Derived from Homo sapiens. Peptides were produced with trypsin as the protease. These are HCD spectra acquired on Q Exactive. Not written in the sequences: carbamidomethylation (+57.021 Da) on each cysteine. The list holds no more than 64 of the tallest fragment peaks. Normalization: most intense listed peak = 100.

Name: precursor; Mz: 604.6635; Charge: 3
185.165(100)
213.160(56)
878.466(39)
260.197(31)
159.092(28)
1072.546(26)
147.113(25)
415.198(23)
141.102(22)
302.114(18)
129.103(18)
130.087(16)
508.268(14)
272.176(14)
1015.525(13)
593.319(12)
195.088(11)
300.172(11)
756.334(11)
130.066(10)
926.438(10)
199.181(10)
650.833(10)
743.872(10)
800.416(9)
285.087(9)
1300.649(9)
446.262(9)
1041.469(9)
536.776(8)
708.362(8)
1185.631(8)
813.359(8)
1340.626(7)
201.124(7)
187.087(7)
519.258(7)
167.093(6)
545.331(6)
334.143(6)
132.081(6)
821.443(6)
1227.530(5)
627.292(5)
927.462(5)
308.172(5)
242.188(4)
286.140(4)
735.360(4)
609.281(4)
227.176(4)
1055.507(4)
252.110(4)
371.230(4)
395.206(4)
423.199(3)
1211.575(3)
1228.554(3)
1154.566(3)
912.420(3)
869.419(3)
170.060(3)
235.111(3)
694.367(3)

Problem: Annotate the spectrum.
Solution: y(1) +K = 147.113, y(2) +L = 260.197, y(4) +GE = 446.262, y(5) +V = 545.331, y(6) +M[Dioxidation] = 708.362, y(7) +L = 821.443, y(8) +G = 878.466, y(9) +H = 1015.525, y(9)(2+) = 508.268, y(10) +G = 1072.546, y(10)(2+) = 536.776, y(11) +I = 1185.631, y(11)(2+) = 593.319, y(12) +D = 1300.649, y(12)(2+) = 650.833, y(13)(2+) +W = 743.872, y(14)(2+) +L = 800.416, b(2) +VL = 213.160, y(1)-H2O = 129.103, y(1)-NH3 = 130.087, y(2)-H2O = 242.188, y(3)-H2O = 371.230, y(13)-NH3(2+) = 735.360, a(2) = 185.165, internal-GH-CO = 167.093, internal-GH = 195.088, internal-LL-CO = 199.181, internal-LL = 227.176, internal-GHG = 252.110, internal-LW-CO = 272.176, internal-DIG = 286.140, internal-LW = 300.172, internal-WD = 302.114, internal-IGH = 308.172, internal-GLM[Dioxidation] = 334.143, internal-LWD = 415.198, internal-DIGH = 423.199, immonium W = 159.092

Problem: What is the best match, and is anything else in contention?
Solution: VLLWDIGHGLM[Dioxidation]VGELK [90%]

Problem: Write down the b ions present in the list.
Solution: b2.

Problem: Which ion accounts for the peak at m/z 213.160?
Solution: What appears at m/z 213.160 is b(2), namely the first 2 residues (VL), charge 1+.